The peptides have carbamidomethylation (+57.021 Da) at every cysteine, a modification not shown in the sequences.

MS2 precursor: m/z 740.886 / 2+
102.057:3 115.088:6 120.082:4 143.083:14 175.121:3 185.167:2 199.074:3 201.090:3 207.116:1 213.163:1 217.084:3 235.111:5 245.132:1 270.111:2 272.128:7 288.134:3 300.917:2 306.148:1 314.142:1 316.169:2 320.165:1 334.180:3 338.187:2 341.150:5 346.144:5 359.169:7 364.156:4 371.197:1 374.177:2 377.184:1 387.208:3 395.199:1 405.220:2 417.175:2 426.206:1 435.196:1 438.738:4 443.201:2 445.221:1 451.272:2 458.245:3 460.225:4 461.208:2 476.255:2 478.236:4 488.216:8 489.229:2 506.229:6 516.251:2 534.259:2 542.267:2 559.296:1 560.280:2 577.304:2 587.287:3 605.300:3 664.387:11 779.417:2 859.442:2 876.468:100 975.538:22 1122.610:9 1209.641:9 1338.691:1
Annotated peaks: {"175.121": "y1", "338.187": "y2", "451.272": "y3", "664.387": "y5", "779.417": "y6", "876.468": "y7", "438.738": "y7++", "975.538": "y8", "1122.610": "y9", "1209.641": "y10", "1338.691": "y11", "143.083": "b2", "272.128": "b3", "506.229": "b5", "605.300": "b6", "859.442": "y7-NH3", "341.150": "b4-H2O", "488.216": "b5-H2O", "587.287": "b6-H2O", "115.088": "a2", "478.236": "a5", "577.304": "a6", "185.167": "internal-VL-CO", "199.074": "internal-ES-H2O", "201.090": "internal-AE", "207.116": "internal-SF-CO", "213.163": "internal-VL", "217.084": "internal-ES", "235.111": "internal-SF", "316.169": "internal-SFV-H2O", "334.180": "internal-SFV", "346.144": "internal-ESF-H2O", "364.156": "internal-ESF", "426.206": "internal-VPDN", "435.196": "internal-AESF", "102.057": "imm(E)", "120.082": "imm(F)"}
Potential peptides:
* AAESFVPDNVLYR | 99%
Monoisotopic mass: 1479.7358 Da
Matched intensity: 83%
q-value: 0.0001
Neutral mass: 1479.757 Da

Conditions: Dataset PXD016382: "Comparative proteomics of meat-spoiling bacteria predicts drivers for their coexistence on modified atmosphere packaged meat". The sample: material: bacterial cells; medium: meat simulation medium; time: exponential growth phase. The digesting enzyme was trypsin. The mass spectrometer used was Q Exactive HF-X, with HCD as the fragmentation method.